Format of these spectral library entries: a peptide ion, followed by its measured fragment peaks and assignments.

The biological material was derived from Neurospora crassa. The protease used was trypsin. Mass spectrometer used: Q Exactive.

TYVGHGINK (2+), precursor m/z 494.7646
101.072 10
110.072 33 Imm-H
112.051 5
115.087 5
129.103 39 y1-H2O
130.087 7 y1-NH3
136.076 21 Imm-Y
147.113 9 y1
157.134 5
166.061 15
175.120 11
192.103 5
193.098 6
195.089 11 int(GH)
207.124 5
221.104 6
223.156 5
226.120 5
235.120 73
237.124 100 a2
249.098 7
251.151 11
252.109 12 int(GHG)
260.197 9
261.156 7 y2
265.119 15 b2
348.204 13
351.179 10 int(VGHG)
365.193 7 int(GHGI)
377.157 5
397.257 10
403.204 5
431.263 13 y4
436.269 4
464.262 7
516.291 9
568.323 7 y5
590.307 6
625.345 18 y6
724.413 14 y7
Probability correct: 99%

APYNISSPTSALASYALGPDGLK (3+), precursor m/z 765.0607
120.081 14
129.103 20 y1-H2O
136.076 100 Imm-Y
141.103 22 a2
147.113 23 y1
169.098 15 b2
213.088 55 int(PD)
246.182 16
251.103 13 int(SY)
270.109 15 int(GPD)
284.125 27
288.204 24
317.219 30 y3
376.150 16
412.221 17
419.193 21
423.136 16
447.188 20
491.736 27
500.742 14
529.302 23 y5
536.267 14
559.293 20 b5
560.323 13
586.322 68 y6
597.358 41
597.861 85
699.409 23 y7
733.351 14 b7
770.442 27 y8
886.522 14
912.430 22
1003.969 16
1011.499 14
1020.540 19 y10
1089.521 18 b11
1091.567 13 y11
1096.659 14
1097.665 25
1194.721 18
Probability correct: 99%

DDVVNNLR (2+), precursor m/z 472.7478
110.072 9
120.081 12
129.103 30
130.087 11
136.076 27
141.066 10
141.103 6
147.113 17
158.093 14 y1-NH3
169.061 11
171.149 12
175.120 39 y1
185.056 37
186.088 9
187.108 7
200.140 16
203.067 25 a2
214.119 8 int(VN)
229.094 10 int(NN)
231.062 43 b2
246.182 17
250.119 6
271.176 9 y2-NH3
284.125 7
288.204 8 y2
302.134 6 a3
328.160 7 int(VNN)
330.130 11 b3
341.219 6
359.168 44
361.210 7
385.218 11 y3-NH3
402.247 11 y3
499.263 14 y4-NH3
516.290 75 y4
598.335 7 y5-NH3
615.359 100 y5
666.363 7
698.399 7
714.429 23 y6
Probability correct: 90%

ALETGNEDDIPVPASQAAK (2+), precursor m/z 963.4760
129.103 8 y1-H2O
147.113 5 y1
157.134 18 a2
169.098 2 int(PA)
169.134 2
173.129 4
175.119 6
185.129 16 b2
201.125 5 y2-NH3
213.087 5
218.150 4 y2
244.093 2 int(NE)
256.128 5 int(PAS)
276.167 8
289.188 9 y3
314.173 5 b3
366.177 3
384.189 7 int(PASQ)
402.160 4 int(ETGN)
415.221 2 b4
444.280 6
455.230 9
504.279 11 y5
513.193 2
517.187 2
526.264 8 int(PASQAA)
569.262 2 b6-NH3
575.311 5 y6
597.179 4
615.189 5
632.217 6
651.346 2
654.354 5 y7-H2O
672.369 100 y7
722.385 4
771.434 5 y8
868.490 70 y9
928.356 2 b9-NH3
981.565 5 y10
1211.609 4
Probability correct: 99%

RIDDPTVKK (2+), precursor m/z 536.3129
101.108 4 Imm-K
110.072 9
115.087 7
129.103 93 y1-H2O
130.087 15 y1-NH3
141.103 5
147.113 21 y1
169.097 5
175.119 8
181.097 5
226.120 8
228.172 8 int(VK)
244.166 4
257.197 6 y2-H2O
275.208 17 y2
280.166 4
285.166 4
299.062 8
356.205 4
361.221 5
374.277 4 y3
385.221 16 b3
428.264 8
443.748 4
483.221 11 b4-NH3
500.248 100 b4
567.340 7
572.379 18 y5
654.320 5
670.350 4 a6
678.409 5
680.335 9 b6-H2O
698.349 17 b6
714.350 4
725.396 4
753.392 6
769.424 23 a7
797.419 16 b7
829.373 4
925.510 8 b8
Probability correct: 99%

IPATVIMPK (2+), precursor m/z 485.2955
101.072 25
110.072 30
115.087 25
120.081 29
129.066 18
129.103 81 y1-H2O
130.087 18 y1-NH3
136.076 65
141.102 54
143.082 73
147.113 33 y1
157.134 28
169.098 36
175.120 46
183.149 17 a2
185.130 18
185.165 29
191.085 31
200.140 38
201.124 35
215.140 20
226.154 17 y2-H2O
229.119 23
244.166 100 y2
252.134 18 int(PAT-H2O)
254.152 17
270.146 19 int(PAT)
272.173 62
369.214 25 int(PATV)
371.239 20
375.208 26 y3
385.247 22 int(ATVI)
411.255 20
428.752 23 y8^2+
482.301 23 b5
670.392 17 y6-H2O
688.407 33 y6
741.429 33 y7-H2O
759.444 38 y7
821.501 34
Probability correct: 99%